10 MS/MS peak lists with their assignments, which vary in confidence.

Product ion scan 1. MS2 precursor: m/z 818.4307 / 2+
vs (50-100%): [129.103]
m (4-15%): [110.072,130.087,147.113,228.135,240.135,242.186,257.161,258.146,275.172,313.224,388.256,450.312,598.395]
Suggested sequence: KTGGSPITGYHIEFK with an M+1 precursor, 60% or KLSSSMQTSARPSQK, 15% or another sequence or form, 25%
The evidence is split between these peptides.
Fragment ions (top candidate): {"110.07": "immonium H", "129.10": "y1-H2O", "130.09": "y1-NH3", "147.11": "y1"}

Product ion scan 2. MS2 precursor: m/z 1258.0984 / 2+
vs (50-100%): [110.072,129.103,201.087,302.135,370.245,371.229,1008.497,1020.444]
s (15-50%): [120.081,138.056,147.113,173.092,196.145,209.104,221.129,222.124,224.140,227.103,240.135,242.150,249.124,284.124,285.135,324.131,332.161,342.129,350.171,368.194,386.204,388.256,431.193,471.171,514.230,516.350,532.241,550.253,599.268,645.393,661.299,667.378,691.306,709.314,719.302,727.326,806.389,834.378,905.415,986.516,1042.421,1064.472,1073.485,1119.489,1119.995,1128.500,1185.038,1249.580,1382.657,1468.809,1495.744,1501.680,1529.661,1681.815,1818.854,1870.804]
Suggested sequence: AETFTFHADIC(cam)TLPEDEKQIK and a sodium ion in place of a proton (+21.982 Da), position not fixed by the fragments, 90%
Fragment ions: {"110.07": "immonium H", "120.08": "immonium F", "129.10": "y1-H2O", "147.11": "y1", "173.09": "a2", "201.09": "b2", "209.10": "internal HA", "221.13": "internal TF-CO", "227.10": "internal PE", "242.15": "internal QI", "249.12": "internal TF", "284.12": "b3-H2O", "285.14": "internal FH", "302.14": "b3", "324.13": "internal HAD", "332.16": "internal TFT-H2O", "350.17": "internal TFT", "368.19": "internal EKQ-H2O", "370.25": "y3-H2O", "371.23": "y3-NH3", "386.20": "internal EKQ", "388.26": "y3", "431.19": "b4-H2O", "516.35": "y4", "532.24": "b5-H2O", "550.25": "b5", "645.39": "y5", "806.39": "a7", "834.38": "b7", "905.42": "b8", "1008.50": "y8", "1020.44": "b9", "1064.47": "b18++", "1119.49": "b19-H2O++", "1120.00": "b19-NH3++", "1128.50": "b19++", "1185.04": "b20++", "1249.58": "precursor-NH3++", "1382.66": "y11", "1495.74": "y12", "1681.82": "y14", "1818.85": "y15", "1870.80": "b16"}

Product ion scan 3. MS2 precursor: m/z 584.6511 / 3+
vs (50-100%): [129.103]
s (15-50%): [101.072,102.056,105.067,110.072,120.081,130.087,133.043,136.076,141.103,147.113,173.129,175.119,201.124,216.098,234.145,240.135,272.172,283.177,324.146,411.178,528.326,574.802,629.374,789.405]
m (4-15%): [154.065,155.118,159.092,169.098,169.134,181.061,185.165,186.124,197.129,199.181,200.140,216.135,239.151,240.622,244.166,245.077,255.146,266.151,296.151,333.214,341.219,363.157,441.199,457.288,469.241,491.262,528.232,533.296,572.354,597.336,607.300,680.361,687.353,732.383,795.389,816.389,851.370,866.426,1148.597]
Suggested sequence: LSQKFPK(cam)ADFAEVSK, 75% or another sequence or form, 25%
Fragment ions: {"101.07": "immonium Q", "102.06": "immonium E", "120.08": "immonium F", "129.10": "y1-H2O", "130.09": "y1-NH3", "147.11": "y1", "173.13": "a2", "201.12": "b2", "216.14": "y2-H2O", "234.15": "y2", "333.21": "y3", "469.24": "internal PK(cam)AD", "491.26": "internal SQKF", "533.30": "y5", "574.80": "y10++", "680.36": "y6", "795.39": "y7", "866.43": "y8", "1148.60": "y10"}

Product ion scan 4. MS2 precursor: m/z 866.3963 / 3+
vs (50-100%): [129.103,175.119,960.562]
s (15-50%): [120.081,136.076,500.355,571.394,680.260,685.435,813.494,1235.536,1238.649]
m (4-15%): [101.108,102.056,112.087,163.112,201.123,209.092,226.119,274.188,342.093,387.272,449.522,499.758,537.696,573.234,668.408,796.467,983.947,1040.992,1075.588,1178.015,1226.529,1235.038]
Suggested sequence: KNC(cam)DLFEEVGEYDFQNALIVR, carrying a calcium ion in place of two protons (+37.947 Da) at an undetermined site, 90%
Fragment ions: {"101.11": "a1", "102.06": "immonium E", "112.09": "immonium R-NH3", "120.08": "immonium F", "136.08": "immonium Y", "175.12": "y1", "226.12": "b2-NH3", "274.19": "y2", "387.27": "y3", "500.36": "y4", "537.70": "b8++", "571.39": "y5", "668.41": "y6-NH3", "680.26": "b11++", "685.44": "y6", "796.47": "y7-NH3", "813.49": "y7", "960.56": "y8", "983.95": "y16++", "1075.59": "y9", "1178.02": "y19++", "1226.53": "y20-NH3++", "1235.04": "y20++", "1235.54": "y20++ M+1", "1238.65": "y10"}

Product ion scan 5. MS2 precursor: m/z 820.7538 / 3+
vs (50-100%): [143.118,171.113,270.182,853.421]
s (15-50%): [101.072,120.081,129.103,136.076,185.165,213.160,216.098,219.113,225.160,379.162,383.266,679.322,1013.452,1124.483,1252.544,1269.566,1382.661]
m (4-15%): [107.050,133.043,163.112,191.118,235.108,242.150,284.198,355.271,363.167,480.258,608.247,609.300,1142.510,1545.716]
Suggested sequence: GLVLVAFSQYLQQC(cam)PFED(-h2o)HVK, 80% or another sequence or form, 20%
Fragment ions: {"101.07": "immonium Q", "120.08": "immonium F", "129.10": "y1-H2O", "133.04": "immonium C(cam)", "136.08": "immonium Y", "143.12": "a2", "171.11": "b2", "185.17": "internal LV-CO", "191.12": "internal AF-CO", "213.16": "internal LV", "216.10": "internal SQ", "219.11": "internal AF", "235.11": "internal FS", "242.15": "internal LQ", "270.18": "b3", "284.20": "internal LVA", "355.27": "a4", "363.17": "internal FSQ", "379.16": "internal SQY", "383.27": "b4", "480.26": "y4", "608.25": "internal PFED(-h2o)H", "609.30": "y5", "853.42": "y7", "1013.45": "y8", "1124.48": "y9-NH3", "1252.54": "y10-NH3", "1269.57": "y10", "1382.66": "y11", "1545.72": "y12"}

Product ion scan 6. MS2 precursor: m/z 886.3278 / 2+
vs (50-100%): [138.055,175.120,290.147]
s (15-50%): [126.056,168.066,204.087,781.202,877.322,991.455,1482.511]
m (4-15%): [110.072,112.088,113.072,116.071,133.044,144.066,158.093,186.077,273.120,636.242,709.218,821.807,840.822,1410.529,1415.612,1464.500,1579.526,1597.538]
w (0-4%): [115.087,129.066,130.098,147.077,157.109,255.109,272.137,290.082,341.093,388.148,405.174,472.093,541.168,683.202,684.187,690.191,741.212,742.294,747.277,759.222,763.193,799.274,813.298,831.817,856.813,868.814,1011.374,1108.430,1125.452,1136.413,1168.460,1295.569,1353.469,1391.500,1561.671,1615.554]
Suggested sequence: EC(cam)C(cam)HGDLLEC(cam)ADDR plus a sodium ion in place of a proton (+21.982 Da), site not determined, 40% or another sequence or form, 60%
Fragment ions: {"110.07": "immonium H", "112.09": "immonium R-NH3", "133.04": "immonium C(cam)", "157.11": "y1-H2O", "158.09": "y1-NH3", "175.12": "y1", "272.14": "y2-H2O", "273.12": "y2-NH3", "290.08": "internal EC(cam)", "290.15": "y2", "388.15": "y3-NH3", "405.17": "y3", "472.09": "b3", "636.24": "y5", "747.28": "y6-H2O", "763.19": "b6-H2O", "781.20": "b6", "799.27": "b13++", "877.32": "precursor-H2O++", "991.46": "y8", "1136.41": "b9", "1464.50": "b12-H2O", "1482.51": "b12", "1579.53": "b13-H2O", "1597.54": "b13"}

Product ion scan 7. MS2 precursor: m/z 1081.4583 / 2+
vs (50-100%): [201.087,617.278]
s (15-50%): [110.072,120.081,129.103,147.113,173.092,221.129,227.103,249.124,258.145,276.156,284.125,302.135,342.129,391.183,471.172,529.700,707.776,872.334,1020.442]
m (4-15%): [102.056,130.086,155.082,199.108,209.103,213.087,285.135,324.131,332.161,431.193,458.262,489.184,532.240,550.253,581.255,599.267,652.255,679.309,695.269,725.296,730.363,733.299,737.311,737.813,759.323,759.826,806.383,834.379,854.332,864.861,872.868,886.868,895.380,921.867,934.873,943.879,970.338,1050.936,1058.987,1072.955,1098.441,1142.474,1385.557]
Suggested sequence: AETFTFHADIC(cam)TLPEDEK, carrying a calcium ion in place of two protons (+37.947 Da) at an undetermined site, 90%
Fragment ions: {"102.06": "immonium E", "110.07": "immonium H", "120.08": "immonium F", "129.10": "y1-H2O", "130.09": "y1-NH3", "147.11": "y1", "173.09": "a2", "199.11": "internal PE-CO", "201.09": "b2", "209.10": "internal HA", "221.13": "internal TF-CO", "227.10": "internal PE", "249.12": "internal TF", "258.15": "y2-H2O", "276.16": "y2", "284.13": "b3-H2O", "285.14": "internal FH", "302.14": "b3", "342.13": "internal PED", "391.18": "y3", "431.19": "b4-H2O", "471.17": "internal PEDE", "529.70": "b9++", "532.24": "b5-H2O", "550.25": "b5", "599.27": "y5-H2O", "617.28": "y5", "679.31": "b6-H2O", "707.78": "b12-H2O++", "730.36": "y6", "733.30": "y12++", "806.38": "a7", "834.38": "b7", "934.87": "b16-H2O++", "943.88": "b16++"}

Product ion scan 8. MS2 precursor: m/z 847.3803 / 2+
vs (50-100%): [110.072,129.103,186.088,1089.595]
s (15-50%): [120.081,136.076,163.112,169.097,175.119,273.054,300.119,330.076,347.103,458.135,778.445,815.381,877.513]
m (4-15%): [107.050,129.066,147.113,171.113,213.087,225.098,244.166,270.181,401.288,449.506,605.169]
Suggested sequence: C(pyrocam)EGQM(ox)PDVTFELLR, 75% or another sequence or form, 25%
Fragment ions: {"120.08": "immonium F", "175.12": "y1", "186.09": "internal GQ", "213.09": "internal PD", "273.05": "b2", "330.08": "b3", "401.29": "y3", "458.14": "b4", "605.17": "b5", "778.45": "y6", "815.38": "precursor-CH4SO++", "877.51": "y7", "1089.60": "y9"}

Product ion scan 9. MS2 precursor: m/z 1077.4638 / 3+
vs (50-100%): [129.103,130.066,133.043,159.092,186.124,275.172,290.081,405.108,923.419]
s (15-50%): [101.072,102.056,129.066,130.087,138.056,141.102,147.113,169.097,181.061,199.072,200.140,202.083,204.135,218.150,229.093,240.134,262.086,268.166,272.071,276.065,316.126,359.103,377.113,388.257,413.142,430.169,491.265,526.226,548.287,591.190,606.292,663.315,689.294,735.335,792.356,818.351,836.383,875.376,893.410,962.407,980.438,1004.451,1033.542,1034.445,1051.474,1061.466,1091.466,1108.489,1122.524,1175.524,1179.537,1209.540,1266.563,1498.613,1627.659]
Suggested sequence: (cam)-VKC(cam)DEWSVNSGGNIEC(cam)ESAQSTEDC(cam)IAK, 60% or VK(cam)C(cam)DEWSVNSGGNIEC(cam)ESAQSTEDC(cam)IAK, 10% or another sequence or form, 30%
Localization is not certain.
Fragment ions (top candidate): {"101.07": "immonium Q", "102.06": "immonium E", "129.10": "a1", "130.09": "y1-NH3", "133.04": "immonium C(cam)", "147.11": "y1", "159.09": "immonium W", "200.14": "y2-H2O", "202.08": "internal SGG", "218.15": "y2", "229.09": "internal GGN", "268.17": "b2-NH3", "316.13": "internal NSGG", "359.10": "internal C(cam)ES-H2O", "377.11": "internal C(cam)ES", "405.11": "internal C(cam)DE", "491.27": "y4", "591.19": "internal C(cam)DEW", "606.29": "y5", "689.29": "b5", "735.34": "y6", "836.38": "y7", "875.38": "b6", "923.42": "y8", "962.41": "b7", "1034.45": "y9-NH3", "1051.47": "y9", "1061.47": "b8", "1175.52": "b9", "1209.54": "y11", "1498.61": "y13", "1627.66": "y14"}

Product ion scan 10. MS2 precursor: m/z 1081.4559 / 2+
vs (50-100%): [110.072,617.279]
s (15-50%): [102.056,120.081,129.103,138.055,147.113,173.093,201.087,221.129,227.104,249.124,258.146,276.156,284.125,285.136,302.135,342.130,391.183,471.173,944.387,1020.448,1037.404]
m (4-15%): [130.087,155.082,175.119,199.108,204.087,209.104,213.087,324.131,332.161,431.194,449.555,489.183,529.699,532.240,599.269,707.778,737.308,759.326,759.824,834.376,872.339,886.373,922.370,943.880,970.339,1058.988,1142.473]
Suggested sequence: AETFTFHADIC(cam)TLPEDEK and a calcium ion in place of two protons (+37.947 Da), position not fixed by the fragments, 40% or another sequence or form, 60%
Fragment ions: {"102.06": "immonium E", "110.07": "immonium H", "120.08": "immonium F", "129.10": "y1-H2O", "130.09": "y1-NH3", "147.11": "y1", "173.09": "a2", "201.09": "b2", "209.10": "internal HA", "221.13": "internal TF-CO", "249.12": "internal TF", "258.15": "y2-H2O", "276.16": "y2", "284.13": "b3-H2O", "285.14": "internal FH", "302.14": "b3", "324.13": "internal HAD", "391.18": "y3", "431.19": "b4-H2O", "532.24": "b5-H2O", "834.38": "b7", "886.37": "b15++", "943.88": "b16++", "944.39": "b16++ M+1", "1020.45": "b9", "1142.47": "y9"}

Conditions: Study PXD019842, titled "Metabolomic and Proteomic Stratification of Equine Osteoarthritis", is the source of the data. Organism of origin: Equus caballus. Enzyme used for proteolysis: trypsin. Data were collected on Q Exactive.